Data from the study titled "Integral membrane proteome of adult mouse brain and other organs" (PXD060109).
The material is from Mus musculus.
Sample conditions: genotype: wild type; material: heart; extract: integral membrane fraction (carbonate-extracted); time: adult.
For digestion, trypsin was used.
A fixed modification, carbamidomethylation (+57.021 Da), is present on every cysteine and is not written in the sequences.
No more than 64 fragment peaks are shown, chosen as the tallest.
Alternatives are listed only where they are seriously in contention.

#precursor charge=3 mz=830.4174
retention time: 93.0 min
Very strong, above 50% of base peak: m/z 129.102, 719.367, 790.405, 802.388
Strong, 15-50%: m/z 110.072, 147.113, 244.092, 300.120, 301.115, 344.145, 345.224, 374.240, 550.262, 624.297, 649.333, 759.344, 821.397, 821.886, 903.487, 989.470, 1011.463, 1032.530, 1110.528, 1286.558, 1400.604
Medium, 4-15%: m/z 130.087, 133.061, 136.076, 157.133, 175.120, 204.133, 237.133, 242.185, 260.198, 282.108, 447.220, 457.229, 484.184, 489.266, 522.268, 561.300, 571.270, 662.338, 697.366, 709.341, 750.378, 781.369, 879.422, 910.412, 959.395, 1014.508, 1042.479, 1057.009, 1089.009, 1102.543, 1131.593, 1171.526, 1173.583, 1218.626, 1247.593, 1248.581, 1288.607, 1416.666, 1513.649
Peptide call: unassigned
Precursor neutral mass: 2488.230 Da